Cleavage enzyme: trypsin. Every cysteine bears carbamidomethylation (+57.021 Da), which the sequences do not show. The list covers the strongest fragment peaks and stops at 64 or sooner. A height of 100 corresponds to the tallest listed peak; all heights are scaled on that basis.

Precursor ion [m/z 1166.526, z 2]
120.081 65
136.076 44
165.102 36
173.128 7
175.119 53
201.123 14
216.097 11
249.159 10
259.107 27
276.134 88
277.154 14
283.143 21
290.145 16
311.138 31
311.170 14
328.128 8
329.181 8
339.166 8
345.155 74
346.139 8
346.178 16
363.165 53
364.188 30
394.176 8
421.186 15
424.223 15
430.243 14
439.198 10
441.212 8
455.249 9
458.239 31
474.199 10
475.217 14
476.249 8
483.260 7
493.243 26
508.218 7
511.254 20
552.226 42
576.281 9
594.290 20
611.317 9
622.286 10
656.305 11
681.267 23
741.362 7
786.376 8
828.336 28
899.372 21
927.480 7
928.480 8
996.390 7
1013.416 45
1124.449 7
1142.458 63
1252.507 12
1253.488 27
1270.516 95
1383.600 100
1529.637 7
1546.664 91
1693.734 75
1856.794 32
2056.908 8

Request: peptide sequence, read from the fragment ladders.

The precursor is at m/z 1166.526, its charge is 2+, and its neutral mass is 2331.037 Da.

y ladder (C-terminus first), start = water + proton (19.018):
y1 175.119: +156.101 = R
y2 290.145: +115.026 = D
y3 421.186: +131.041 = M
y4 552.226: +131.040 = M
y5 681.267: +129.041 = E
y6 828.336: +147.069 = F
y7 899.372: +71.036 = A
y8 1013.416: +114.044 = N
y9 1142.458: +129.042 = E
y10 1270.516: +128.058 = Q
y11 1383.600: +113.084 = L/I
y12 1546.664: +163.064 = Y
y13 1693.734: +147.070 = F
y14 1856.794: +163.060 = Y
y16 2056.908: +200.114 = a gap (could be L/I + S, or T + V, in either order)
Delta (MH+ - last y): 275.14 = a gap (could be F + Q, or K + M(+15.99), in either order)

b series, N-terminal residue first, counted from a proton (1.007):
b2 276.134: +275.127 = a gap (could be F + Q, or K + M(+15.99), in either order)
b3 363.165: +87.031 = S
b4 476.249: +113.084 = L/I
b6 786.376: +310.127 = a gap (could be F + Y, in either order)

Sequence with mass gaps: [275.127 Da]SLYFYLQENAFEMMDR. Leu and Ile weigh the same, so both are written L.

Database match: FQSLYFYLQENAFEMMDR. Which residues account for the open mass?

FQ accounts for the 275.127 gap (calc. 275.127).
Its calculated mass is 2331.034 Da, and the precursor gives 2331.037.

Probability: 0.99
Peak annotations:
1383.600  y(11)
1270.516  y(10)
1546.664  y(12)
276.134  b(2)
1693.734  y(13)
345.155  b(3)-18
120.081  imm F
1142.458  y(9)
175.119  y(1)
363.165  b(3)
1013.416  y(8)
136.076  imm Y
552.226  y(4)
1856.794  y(14)
458.239  b(4)-18
311.138  YF internal
364.188  SLY internal
828.336  y(6)
1253.488  y(10)-17
259.107  b(2)-17
681.267  y(5)
899.372  y(7)
283.143  YF-28 internal
511.254  SLYF internal
290.145  y(2)
346.178  SLY-18 internal
421.186  y(3)
424.223  LYF internal
201.123  SL internal
277.154  LY internal
311.170  QSL-18 internal
1252.507  y(10)-18
216.097  QS internal
622.286  b(5)-17
474.199  YFY internal
249.159  LY-28 internal
346.139  b(3)-17
2056.908  y(16)
476.249  b(4)
329.181  QSL internal
786.376  b(6)
1529.637  y(12)-17
996.390  y(8)-17
1124.449  y(9)-18
173.128  SL-28 internal